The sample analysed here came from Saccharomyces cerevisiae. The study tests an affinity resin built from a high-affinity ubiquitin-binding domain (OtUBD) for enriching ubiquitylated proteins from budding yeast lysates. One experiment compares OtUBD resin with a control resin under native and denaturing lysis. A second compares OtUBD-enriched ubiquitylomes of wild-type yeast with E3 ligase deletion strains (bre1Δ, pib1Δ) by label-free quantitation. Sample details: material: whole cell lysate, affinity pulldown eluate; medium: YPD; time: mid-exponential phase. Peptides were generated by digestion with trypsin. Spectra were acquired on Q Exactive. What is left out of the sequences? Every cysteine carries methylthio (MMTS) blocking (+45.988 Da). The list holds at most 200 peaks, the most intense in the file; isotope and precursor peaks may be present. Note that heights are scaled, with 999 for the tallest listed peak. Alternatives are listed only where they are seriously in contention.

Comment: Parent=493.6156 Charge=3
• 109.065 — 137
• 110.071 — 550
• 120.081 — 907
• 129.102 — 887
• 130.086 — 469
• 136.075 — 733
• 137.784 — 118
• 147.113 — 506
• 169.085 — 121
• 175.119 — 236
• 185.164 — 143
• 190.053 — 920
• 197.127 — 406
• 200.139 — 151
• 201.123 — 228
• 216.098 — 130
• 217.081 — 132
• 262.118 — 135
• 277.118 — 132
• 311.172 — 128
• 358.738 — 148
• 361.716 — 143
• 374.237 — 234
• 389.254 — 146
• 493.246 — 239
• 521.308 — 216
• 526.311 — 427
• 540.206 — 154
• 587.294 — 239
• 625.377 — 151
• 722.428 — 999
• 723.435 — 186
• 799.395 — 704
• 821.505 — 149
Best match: QSLLSEVPVHTLR, probability 0.99
Modifications: none
Elemental formula: C65H111N19O20
Calculated monoisotopic mass: 1477.8253 Da
Precursor mass error: -0.2 ppm
Explained intensity: 29%
Cleavages seen: 7 of 12
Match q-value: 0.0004
From protein: Maintenance of telomere capping protein 4 (MTC4, P38335)
Position in protein: 451-463
Taxon: Saccharomyces cerevisiae
Measured neutral mass: 1477.825 Da
Annotation:
* 175.119 = y1
* 389.254 = y3
* 526.311 = y4
* 625.377 = y5
* 722.428 = y6
* 361.716 = y6 2+
* 821.505 = y7
* 216.098 = b2
* 311.172 = b3-H2O
* 110.071 = H immonium
* 723.435 = y6 isotope